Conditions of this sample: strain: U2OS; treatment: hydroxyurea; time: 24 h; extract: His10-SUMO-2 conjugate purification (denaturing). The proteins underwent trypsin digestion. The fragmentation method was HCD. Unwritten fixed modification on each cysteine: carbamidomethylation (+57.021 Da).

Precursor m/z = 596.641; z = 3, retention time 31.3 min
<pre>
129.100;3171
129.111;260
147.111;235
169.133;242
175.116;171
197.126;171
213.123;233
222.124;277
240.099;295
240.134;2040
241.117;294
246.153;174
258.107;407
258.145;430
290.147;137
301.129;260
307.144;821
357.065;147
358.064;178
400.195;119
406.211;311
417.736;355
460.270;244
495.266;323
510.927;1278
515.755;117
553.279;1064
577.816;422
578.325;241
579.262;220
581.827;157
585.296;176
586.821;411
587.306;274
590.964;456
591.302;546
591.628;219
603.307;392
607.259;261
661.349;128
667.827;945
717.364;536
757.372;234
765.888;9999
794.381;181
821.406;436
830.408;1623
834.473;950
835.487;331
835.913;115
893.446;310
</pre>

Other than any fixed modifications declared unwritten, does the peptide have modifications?
Nope.

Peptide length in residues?
Its length is 15 residues.

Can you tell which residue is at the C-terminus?
Arginine, R.

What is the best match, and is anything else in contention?
KEPVETDRIISQCGR [99%]

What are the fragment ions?
y1 at 175.116 | y5 at 607.259 | y8++ at 495.266 | y10++ at 603.307 | y11++ at 667.827 | y12++ at 717.364 | y13++ at 765.888 | y13+++ at 510.927 | y14++ at 830.408 | b2 at 258.145 | b7++ at 400.195 | y13-NH3++ at 757.372 | y14-H2O++ at 821.406 | b2-H2O at 240.134 | b2-NH3 at 241.117 | precursor-NH3+++ at 590.964 | internal PV-CO at 169.133 | internal PV at 197.126 | precursor-NH3+++ iso1 at 591.302